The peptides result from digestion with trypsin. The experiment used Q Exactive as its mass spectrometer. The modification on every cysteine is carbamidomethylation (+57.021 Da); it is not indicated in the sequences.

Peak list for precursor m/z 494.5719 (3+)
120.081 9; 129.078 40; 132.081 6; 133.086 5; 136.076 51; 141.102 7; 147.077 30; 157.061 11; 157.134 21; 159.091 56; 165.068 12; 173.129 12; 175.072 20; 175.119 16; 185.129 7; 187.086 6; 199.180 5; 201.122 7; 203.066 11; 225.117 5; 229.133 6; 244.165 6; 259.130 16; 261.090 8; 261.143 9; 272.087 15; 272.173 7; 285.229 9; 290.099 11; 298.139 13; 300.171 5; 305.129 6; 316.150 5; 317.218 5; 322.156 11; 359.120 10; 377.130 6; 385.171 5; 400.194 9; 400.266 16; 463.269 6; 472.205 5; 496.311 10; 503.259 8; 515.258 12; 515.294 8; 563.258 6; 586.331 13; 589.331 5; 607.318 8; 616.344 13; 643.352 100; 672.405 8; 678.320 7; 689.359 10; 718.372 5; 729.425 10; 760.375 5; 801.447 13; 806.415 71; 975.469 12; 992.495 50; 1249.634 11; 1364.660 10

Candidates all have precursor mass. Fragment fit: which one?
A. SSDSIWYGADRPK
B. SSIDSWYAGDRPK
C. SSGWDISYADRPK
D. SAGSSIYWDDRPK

A. The counts of b and y ions that match are 10 for A, 7 for B, 5 for C and 3 for D.

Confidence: firm, 99%
Assigned peaks: 136.076 = imm. Y; 147.077 = a2; 157.061 = b2-18; 159.091 = imm. W; 173.129 = internal SI-28; 175.072 = b2; 201.122 = internal SI; 203.066 = internal SD; 244.165 = y2; 272.087 = b3-18; 290.099 = b3; 298.139 = internal DSI-18; 300.171 = internal IW; 316.150 = internal DSI; 359.120 = b4-18; 377.130 = b4; 400.194 = internal GADR; 400.266 = y3; 472.205 = b5-18; 515.294 = y4; 586.331 = y5; 643.352 = y6; 806.415 = y7; 975.469 = y8-17; 992.495 = y8